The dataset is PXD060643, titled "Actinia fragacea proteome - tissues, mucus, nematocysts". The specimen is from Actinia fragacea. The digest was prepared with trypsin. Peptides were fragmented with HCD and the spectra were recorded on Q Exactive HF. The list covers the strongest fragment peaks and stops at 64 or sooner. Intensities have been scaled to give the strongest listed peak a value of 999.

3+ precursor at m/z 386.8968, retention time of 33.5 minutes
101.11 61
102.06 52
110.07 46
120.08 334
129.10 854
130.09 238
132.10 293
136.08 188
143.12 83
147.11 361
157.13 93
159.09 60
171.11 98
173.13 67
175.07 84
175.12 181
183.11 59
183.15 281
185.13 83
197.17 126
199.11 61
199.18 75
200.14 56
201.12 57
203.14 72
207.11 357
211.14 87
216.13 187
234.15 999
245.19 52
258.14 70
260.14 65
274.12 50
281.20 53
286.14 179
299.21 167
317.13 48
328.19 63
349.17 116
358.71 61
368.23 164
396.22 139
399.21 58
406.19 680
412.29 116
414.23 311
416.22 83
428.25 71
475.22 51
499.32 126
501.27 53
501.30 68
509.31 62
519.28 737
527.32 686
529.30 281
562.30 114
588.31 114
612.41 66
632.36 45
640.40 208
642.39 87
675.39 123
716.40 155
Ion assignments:
147.11  y1 +K
234.15  y2 +S
349.17  y3 +D
406.19  y4 +G
519.28  y5 +L
260.14  y5(2+)
632.36  y6 +L
200.14  b2 +KA
299.21  b3 +V
414.23  b4 +D
527.32  b5 +L
640.40  b6 +L
129.10  y1-H2O
130.09  y1-NH3
216.13  y2-H2O
501.27  y5-H2O
183.11  b2-NH3
281.20  b3-H2O
396.22  b4-H2O
199.11  b4-NH3(2+)
509.31  b5-H2O
101.11  a1
499.32  a5
612.41  a6
143.12  internal-AV-CO
171.11  internal-AV
286.14  internal-AVD
328.19  internal-VDL
Possible peptides:
1. KAVDLLLGDSK: secure, 99%
Mods: none | Chemical formula: C51H91N13O17 | Calculated monoisotopic mass: 1157.6656 Da | Explained intensity: 61% | Neutral mass: 1157.669 Da | Order not shown by the fragments: K1-A2